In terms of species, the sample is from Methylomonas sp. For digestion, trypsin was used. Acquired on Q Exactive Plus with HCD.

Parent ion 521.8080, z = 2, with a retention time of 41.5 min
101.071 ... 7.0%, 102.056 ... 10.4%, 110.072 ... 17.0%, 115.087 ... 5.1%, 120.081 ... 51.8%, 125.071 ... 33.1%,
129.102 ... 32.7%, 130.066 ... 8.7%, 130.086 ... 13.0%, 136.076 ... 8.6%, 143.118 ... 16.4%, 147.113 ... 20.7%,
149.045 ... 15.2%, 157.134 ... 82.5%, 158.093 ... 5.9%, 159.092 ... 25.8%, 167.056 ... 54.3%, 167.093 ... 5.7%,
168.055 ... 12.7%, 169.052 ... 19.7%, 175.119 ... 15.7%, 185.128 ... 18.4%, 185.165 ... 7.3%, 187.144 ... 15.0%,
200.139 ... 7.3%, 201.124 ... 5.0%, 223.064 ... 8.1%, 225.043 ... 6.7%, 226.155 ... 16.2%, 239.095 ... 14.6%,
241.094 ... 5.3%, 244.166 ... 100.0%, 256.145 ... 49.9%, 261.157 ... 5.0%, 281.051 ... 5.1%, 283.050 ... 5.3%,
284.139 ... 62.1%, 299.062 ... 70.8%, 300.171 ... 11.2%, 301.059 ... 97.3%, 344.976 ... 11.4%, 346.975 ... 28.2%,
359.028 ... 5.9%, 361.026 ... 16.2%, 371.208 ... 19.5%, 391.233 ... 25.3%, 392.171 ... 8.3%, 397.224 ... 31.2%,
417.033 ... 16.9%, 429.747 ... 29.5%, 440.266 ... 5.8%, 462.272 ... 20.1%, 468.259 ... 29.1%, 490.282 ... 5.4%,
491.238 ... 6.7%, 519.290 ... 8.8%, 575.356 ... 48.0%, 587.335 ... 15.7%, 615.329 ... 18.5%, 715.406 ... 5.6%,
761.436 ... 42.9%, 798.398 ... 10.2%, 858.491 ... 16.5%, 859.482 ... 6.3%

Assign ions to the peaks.
- 244.17: y2
- 157.13: a2
- 120.08: imm F
- 575.36: y5
- 761.44: y6
- 129.10: y1-H2O
- 397.22: LPW internal
- 429.75: y7(2+)
- 468.26: b4
- 159.09: imm W
- 391.23: y3
- 147.11: y1
- 462.27: y4
- 371.21: WLA internal
- 615.33: PWLAF internal
- 185.13: b2
- 858.49: y7
- 226.16: y2-H2O
- 130.09: y1-NH3
- 440.27: a4

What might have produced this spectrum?
ALPWLAFPK (high)

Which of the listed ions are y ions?
y1, y2, y3, y4, y5, y6 and y7.